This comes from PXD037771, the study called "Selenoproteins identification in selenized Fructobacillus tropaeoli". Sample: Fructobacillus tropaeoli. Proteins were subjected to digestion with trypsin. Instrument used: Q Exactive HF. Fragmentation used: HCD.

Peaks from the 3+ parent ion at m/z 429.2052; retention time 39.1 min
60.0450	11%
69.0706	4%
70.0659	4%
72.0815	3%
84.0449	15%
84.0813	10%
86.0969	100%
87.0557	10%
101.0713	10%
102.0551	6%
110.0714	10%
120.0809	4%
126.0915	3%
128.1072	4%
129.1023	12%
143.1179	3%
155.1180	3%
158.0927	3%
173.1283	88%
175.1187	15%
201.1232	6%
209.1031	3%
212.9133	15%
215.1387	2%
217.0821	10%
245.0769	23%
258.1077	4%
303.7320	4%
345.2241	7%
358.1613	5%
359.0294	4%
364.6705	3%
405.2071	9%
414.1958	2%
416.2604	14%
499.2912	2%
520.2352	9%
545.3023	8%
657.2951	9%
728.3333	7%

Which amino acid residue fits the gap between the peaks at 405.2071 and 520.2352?
The gap amounts to 115.0281; the matching residue is aspartate (D) at residue mass 115.0269.

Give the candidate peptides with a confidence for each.
SLDEIAHDTER
Assignment confidence: very strong, 99%

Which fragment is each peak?
- a1, 60.05
- E-H2O immonium, 84.04
- L/I immonium, 86.10
- E immonium, 102.06
- H immonium, 110.07
- y1-NH3, 158.09
- a2, 173.13
- y1, 175.12
- b2, 201.12
- internal AH, 209.10
- internal DT, 217.08
- internal DE, 245.08
- internal LDE, 358.16
- y6^2, 364.67
- y3, 405.21
- y4, 520.24
- y5, 657.30
- y6, 728.33

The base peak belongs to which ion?
The m/z 86.0969 peak is L/I immonium, meaning the immonium ion of leucine or isoleucine.